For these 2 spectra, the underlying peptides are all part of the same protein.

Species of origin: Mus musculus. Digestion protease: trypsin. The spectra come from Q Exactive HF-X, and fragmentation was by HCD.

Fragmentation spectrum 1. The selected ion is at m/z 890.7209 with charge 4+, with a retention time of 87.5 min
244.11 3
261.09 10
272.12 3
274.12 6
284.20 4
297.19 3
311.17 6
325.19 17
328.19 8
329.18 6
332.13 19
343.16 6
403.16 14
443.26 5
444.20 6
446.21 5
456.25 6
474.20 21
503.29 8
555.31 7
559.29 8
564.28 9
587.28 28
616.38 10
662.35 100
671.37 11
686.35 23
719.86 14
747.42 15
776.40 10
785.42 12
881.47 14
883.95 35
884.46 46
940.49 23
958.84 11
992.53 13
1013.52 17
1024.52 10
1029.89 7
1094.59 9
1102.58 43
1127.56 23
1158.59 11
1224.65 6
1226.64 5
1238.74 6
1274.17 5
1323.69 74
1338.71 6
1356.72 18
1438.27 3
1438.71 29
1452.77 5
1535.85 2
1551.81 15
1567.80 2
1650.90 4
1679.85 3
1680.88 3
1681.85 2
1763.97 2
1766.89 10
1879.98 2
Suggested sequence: AAMEALVVEVSKQPNIISQLDPVNEHMLNTIR
Estimated confidence: very high
Runners-up: none close
Explained peaks: 503.29 is y4, 616.38 is y5, 747.42 is y6, 1127.56 is y9, 564.28 is y9 2+, 1226.64 is y10, 1323.69 is y11, 662.35 is y11 2+, 1438.71 is y12, 719.86 is y12 2+, 1551.81 is y13, 776.40 is y13 2+, 1679.85 is y14, 1766.89 is y15, 883.95 is y15 2+, 1879.98 is y16, 940.49 is y16 2+, 1102.58 is y19 2+, 958.84 is y25 3+, 274.12 is b3, 403.16 is b4, 474.20 is b5, 587.28 is b6, 686.35 is b7, 785.42 is b8, 1013.52 is b10, 1356.72 is b13, 1567.80 is b15, 1680.88 is b16, 1274.17 is b24 2+, 1338.71 is b25 2+, 446.21 is a5, 559.29 is a6, 261.09 is int ME, 284.20 is int ALV, 311.17 is int PVN, 325.19 is int PNI, 328.19 is int VVE, 329.18 is int ISQ, 332.13 is int AME, 343.16 is int VNE, 443.26 is int VSKQ, 884.46 is y15 2+ isotope

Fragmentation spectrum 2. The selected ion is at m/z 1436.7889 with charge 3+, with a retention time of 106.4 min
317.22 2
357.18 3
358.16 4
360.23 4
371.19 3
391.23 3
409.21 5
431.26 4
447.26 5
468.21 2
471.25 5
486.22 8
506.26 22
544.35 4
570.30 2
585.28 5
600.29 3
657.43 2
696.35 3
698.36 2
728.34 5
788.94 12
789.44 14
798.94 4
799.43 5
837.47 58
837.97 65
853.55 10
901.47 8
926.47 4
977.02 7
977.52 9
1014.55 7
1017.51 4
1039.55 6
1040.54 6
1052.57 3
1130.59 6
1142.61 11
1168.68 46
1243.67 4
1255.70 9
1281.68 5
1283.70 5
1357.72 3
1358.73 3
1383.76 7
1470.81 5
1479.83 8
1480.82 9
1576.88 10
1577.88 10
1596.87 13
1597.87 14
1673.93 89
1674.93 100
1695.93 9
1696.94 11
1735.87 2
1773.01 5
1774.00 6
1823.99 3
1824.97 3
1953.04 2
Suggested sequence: VFLSPDLELQLQNVVQELDLEIVPPPVDPSMPVILNIGK
Estimated confidence: very high
Runners-up: none close
Explained peaks: 317.22 is y3, 431.26 is y4, 544.35 is y5, 657.43 is y6, 853.55 is y8, 1168.68 is y11, 1283.70 is y12, 1479.83 is y14, 1576.88 is y15, 788.94 is y15 2+, 1673.93 is y16, 837.47 is y16 2+, 1773.01 is y17, 360.23 is b3, 447.26 is b4, 901.47 is b8, 1014.55 is b9, 1142.61 is b10, 1255.70 is b11, 1383.76 is b12, 1596.87 is b14, 1695.93 is b15, 1823.99 is b16, 1953.04 is b17, 357.18 is int VQE, 358.16 is int DLE, 371.19 is int ELQ, 391.23 is int VPPP, 409.21 is int PPVD, 471.25 is int DLEL, 486.22 is int QELD, 506.26 is int PPPVD, 696.35 is int PDLELQ, 789.44 is y15 2+ isotope, 837.97 is y16 2+ isotope, 1480.82 is y14 isotope, 1577.88 is y15 isotope, 1597.87 is b14 isotope, 1674.93 is y16 isotope, 1696.94 is b15 isotope, 1774.00 is y17 isotope

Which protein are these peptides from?
ATP-dependent RNA helicase A (Dhx9, O70133).

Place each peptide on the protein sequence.
VFLSPDLELQLQNVVQELDLEIVPPPVDPSMPVILNIGK (278-316), AAMEALVVEVSKQPNIISQLDPVNEHMLNTIR (1106-1137).

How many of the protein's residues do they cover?
That is 71 of 1380 residues, so 5%.